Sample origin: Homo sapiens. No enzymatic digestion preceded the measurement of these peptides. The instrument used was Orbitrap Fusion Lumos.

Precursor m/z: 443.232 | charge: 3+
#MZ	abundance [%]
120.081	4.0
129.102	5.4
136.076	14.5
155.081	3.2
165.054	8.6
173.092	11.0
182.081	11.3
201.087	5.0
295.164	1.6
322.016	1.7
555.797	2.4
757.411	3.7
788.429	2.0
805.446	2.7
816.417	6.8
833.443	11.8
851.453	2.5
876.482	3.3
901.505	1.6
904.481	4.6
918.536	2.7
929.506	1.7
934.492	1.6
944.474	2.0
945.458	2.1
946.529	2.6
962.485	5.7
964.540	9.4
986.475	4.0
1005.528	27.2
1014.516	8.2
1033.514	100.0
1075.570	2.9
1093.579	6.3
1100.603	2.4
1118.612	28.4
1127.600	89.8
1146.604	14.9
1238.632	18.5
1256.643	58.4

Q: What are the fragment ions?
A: 182.081 y1 | 295.164 y2 | 1014.516 y7 | 1127.600 y8 | 1256.643 y9 | 201.087 b2 | 757.411 b6 | 904.481 b7 | 1033.514 b8 | 1146.604 b9 | 1238.632 y9-H2O | 173.092 a2 | 876.482 a7 | 1005.528 a8 | 1118.612 a9 | 120.081 imm. F | 136.076 imm. Y

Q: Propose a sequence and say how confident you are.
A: AELMRRFELY (confidence 99%)

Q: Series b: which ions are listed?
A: b2, b6, b7, b8 and b9.

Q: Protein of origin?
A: DNA replication licensing factor MCM7 (MCM7, P33993), residues 128 to 137.